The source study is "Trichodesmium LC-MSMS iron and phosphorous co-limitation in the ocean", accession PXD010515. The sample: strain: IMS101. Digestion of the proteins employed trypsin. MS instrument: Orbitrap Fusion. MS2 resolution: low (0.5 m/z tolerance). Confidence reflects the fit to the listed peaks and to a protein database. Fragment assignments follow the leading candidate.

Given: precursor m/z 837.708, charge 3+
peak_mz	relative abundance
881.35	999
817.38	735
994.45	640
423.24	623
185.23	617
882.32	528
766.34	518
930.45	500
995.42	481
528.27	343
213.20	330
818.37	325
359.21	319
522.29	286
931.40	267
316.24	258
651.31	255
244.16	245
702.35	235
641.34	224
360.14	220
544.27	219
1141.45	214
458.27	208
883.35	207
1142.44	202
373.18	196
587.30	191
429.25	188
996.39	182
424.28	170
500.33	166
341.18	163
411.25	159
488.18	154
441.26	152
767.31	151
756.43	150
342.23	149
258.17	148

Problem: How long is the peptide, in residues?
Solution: Residues: 21.

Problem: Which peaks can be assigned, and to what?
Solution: 423.24 -> y(3); 522.29 -> y(4); 651.31 -> y(5); 766.34 -> y(6); 881.35 -> y(7); 441.26 -> y(7) 2+; 994.45 -> y(8); 1141.45 -> y(9); 213.20 -> b(2); 528.27 -> b(5); 641.34 -> b(6); 756.43 -> b(7); 258.17 -> y(2)-H2O; 185.23 -> a(2); 500.33 -> a(5); 424.28 -> y(3) isotope; 767.31 -> y(6) isotope; 882.32 -> y(7) isotope

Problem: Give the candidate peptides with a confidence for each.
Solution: LVEGEIDQEDQNFLDDEVM[+15.9949]EK
Estimated confidence: 0.99

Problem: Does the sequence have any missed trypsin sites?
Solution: No, none.

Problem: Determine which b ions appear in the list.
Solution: b2, b5, b6 and b7.